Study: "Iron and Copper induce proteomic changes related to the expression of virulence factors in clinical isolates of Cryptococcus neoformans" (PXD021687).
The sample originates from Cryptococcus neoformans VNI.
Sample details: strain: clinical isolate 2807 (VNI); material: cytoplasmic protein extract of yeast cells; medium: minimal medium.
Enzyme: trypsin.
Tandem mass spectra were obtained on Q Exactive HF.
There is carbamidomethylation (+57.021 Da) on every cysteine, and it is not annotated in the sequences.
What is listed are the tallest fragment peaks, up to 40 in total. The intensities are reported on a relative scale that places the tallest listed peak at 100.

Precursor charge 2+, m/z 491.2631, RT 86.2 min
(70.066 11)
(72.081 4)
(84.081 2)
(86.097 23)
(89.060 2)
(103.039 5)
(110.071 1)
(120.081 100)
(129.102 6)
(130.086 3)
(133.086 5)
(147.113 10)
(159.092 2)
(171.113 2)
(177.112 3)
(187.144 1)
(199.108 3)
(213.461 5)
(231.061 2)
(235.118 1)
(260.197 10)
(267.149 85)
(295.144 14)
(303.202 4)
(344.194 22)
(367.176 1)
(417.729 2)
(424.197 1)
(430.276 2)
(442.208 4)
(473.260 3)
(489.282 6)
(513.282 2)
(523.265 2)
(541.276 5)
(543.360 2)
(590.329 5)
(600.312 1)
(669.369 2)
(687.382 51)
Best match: FFPTWGVK
Conf.: very strong
Not ruled out: none
Modified residues: none
Calculated monoisotopic mass: 980.5120 Da
Share of listed intensity explained: 83%
Protein: Metallo-beta-lactamase (CNAG_01669, J9VUD5)
Protein positions: 135-142
Precursor neutral mass: 980.512 Da
Peaks accounted for: {"147.11": "y(1) +K", "303.20": "y(3) +GV", "489.28": "y(4) +W", "590.33": "y(5) +T", "687.38": "y(6) +P", "344.19": "y(6)++", "417.73": "y(7)++ +F", "295.14": "b(2) +FF", "129.10": "y(1)-H2O", "130.09": "y(1)-NH3", "669.37": "y(6)-H2O", "267.15": "a(2)", "171.11": "int. PT-CO", "199.11": "int. PT", "442.21": "int. PTWG", "541.28": "int. PTWGV", "70.07": "immonium P", "72.08": "immonium V", "84.08": "immonium K-NH3", "120.08": "immonium F", "159.09": "immonium W"}